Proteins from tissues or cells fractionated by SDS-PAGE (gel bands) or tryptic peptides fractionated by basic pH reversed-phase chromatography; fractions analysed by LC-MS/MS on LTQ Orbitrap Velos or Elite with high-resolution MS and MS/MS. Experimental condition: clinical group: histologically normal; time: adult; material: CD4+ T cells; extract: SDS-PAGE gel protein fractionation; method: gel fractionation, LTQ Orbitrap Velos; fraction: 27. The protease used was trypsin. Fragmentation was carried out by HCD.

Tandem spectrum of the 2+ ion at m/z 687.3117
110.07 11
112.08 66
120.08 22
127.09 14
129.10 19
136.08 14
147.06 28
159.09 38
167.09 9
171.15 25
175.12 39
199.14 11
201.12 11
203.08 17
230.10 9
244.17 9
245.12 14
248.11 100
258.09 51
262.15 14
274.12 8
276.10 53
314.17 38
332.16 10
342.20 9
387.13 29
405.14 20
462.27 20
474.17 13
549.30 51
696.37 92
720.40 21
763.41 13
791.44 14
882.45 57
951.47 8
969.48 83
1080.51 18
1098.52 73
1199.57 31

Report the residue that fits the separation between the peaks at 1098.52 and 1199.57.
Gap: 101.05 | Match: threonine (T) | Residue mass: 101.05

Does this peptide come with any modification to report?
Yes, the peptide bears carbamylation on the N-terminus.

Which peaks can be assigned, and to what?
y1 +R (175.12) | y2 +S (262.15) | y4 +SL (462.27) | y5 +S (549.30) | y6 +F (696.37) | y7 +W (882.45) | y8 +S (969.48) | y9 +E (1098.52) | y10 +T (1199.57) | b2 +[+43.0058]-MT (276.10) | b3 +E (405.14) | y2-NH3 (245.12) | y8-H2O (951.47) | y9-H2O (1080.51) | b2-H2O (258.09) | b3-H2O (387.13) | b4-H2O (474.17) | a1 (147.06) | a2 (248.11) | int. SL (201.12) | int. SW (274.12) | immonium F (120.08) | immonium W (159.09)

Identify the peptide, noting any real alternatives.
[+43.0058]-MTESWFSSLSR
Posterior probability: 0.99

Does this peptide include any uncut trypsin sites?
The peptide contains none.

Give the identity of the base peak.
m/z 248.11 is due to a2, that is, the first 2 residues (MT), charge 1+, minus CO.

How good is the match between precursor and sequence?
With a calculated m/z of 687.3114, the error comes to +0.5 ppm.